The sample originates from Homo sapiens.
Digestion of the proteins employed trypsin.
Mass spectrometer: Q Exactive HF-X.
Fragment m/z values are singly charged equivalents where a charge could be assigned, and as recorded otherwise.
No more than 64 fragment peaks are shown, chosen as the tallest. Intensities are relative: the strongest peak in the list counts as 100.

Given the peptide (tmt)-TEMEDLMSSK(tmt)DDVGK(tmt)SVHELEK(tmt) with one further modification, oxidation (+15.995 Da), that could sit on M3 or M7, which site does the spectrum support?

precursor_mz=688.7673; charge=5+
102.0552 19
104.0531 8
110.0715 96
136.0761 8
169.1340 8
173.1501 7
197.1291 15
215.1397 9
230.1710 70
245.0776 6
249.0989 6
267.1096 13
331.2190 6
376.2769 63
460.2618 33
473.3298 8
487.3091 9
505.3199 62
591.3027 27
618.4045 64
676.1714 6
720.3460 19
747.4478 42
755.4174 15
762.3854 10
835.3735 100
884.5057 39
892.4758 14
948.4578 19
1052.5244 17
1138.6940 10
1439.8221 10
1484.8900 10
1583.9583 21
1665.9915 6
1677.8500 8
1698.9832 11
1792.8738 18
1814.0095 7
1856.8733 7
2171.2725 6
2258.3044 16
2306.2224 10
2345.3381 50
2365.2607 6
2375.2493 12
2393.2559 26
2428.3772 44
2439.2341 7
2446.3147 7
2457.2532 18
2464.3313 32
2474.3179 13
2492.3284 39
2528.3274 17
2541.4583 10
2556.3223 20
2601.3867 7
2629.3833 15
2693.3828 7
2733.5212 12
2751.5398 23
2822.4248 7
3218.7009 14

M7 carries the modification: (tmt)-TEMEDLM(ox)SSK(tmt)DDVGK(tmt)SVHELEK(tmt). Ion evidence (b3 at 591.3027, b5 at 835.3735 and b6 at 948.4578) fits M7, not M3.

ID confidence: secure
Interpreted peaks:
102.0552,imm E
104.0531,imm M
110.0715,imm H
230.1710,whole tag
245.0776,internal-ED
249.0989,internal-HE-18
267.1096,internal-HE
331.2190,b1
376.2769,y1
460.2618,b2
487.3091,y2-18
505.3199,y2
591.3027,b3
618.4045,y3
720.3460,b4
747.4478,y4
835.3735,b5
884.5057,y5
948.4578,b6
1484.8900,y9
1583.9583,y10
1677.8500,b11-64
1698.9832,y11
1792.8738,b12-64
1814.0095,y12
1856.8733,b12
2171.2725,y13
2258.3044,y14
2306.2224,b15-64
2345.3381,y15
2393.2559,b16-64
2428.3772,y16-64
2439.2341,b16-18
2457.2532,b16
2492.3284,b17-64
2528.3274,a17
2541.4583,y17-64
2556.3223,b17
2629.3833,b18-64
2693.3828,b18
2822.4248,b19